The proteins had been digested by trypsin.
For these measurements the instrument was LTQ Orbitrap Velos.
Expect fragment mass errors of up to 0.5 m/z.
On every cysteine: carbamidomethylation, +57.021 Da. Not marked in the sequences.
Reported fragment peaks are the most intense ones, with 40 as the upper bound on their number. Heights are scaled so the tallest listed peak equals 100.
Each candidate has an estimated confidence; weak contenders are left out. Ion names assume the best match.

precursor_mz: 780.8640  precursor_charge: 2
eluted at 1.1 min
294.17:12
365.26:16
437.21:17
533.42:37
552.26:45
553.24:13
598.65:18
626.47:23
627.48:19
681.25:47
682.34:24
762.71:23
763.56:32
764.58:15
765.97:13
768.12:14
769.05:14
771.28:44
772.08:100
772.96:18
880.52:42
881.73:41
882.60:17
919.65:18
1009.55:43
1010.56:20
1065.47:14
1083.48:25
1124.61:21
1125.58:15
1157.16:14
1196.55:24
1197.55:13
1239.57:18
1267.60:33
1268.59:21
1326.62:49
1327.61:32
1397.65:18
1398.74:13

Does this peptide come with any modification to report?
Yes, specifically an acetaldehyde adduct on the N-terminus.

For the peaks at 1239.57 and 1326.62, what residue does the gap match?
Gap of 87.05 observed, consistent with residue mass 87.03 for serine (S).

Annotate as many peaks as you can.
294.17 y(2)+ or a(3)+, 365.26 y(3)+, 437.21 b(4)+, 552.26 b(5)+, 553.24 b(5)+ iso1, 681.25 b(6)+, 682.34 b(6)+ iso1, 772.08 parent-H2O++, 880.52 y(8)+, 1009.55 y(9)+, 1010.56 y(9)+ iso1, 1065.47 b(10)-H2O+, 1083.48 b(10)+, 1124.61 y(10)+, 1125.58 y(10)+ iso1, 1196.55 b(11)+, 1197.55 b(11)+ iso1, 1239.57 y(11)+, 1267.60 b(12)+, 1268.59 b(12)+ iso1, 1326.62 y(12)+, 1327.61 y(12)+ iso1, 1397.65 y(13)+, 1398.74 y(13)+ iso1

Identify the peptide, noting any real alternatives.
1) [+26.0157]-HASDDEPFSALAFK | 90%

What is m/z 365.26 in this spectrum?
m/z 365.26 corresponds to y(3)+, i.e. the last 3 residues (AFK), charge 1+.

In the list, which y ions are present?
y3, y8, y9, y10, y11, y12 and y13.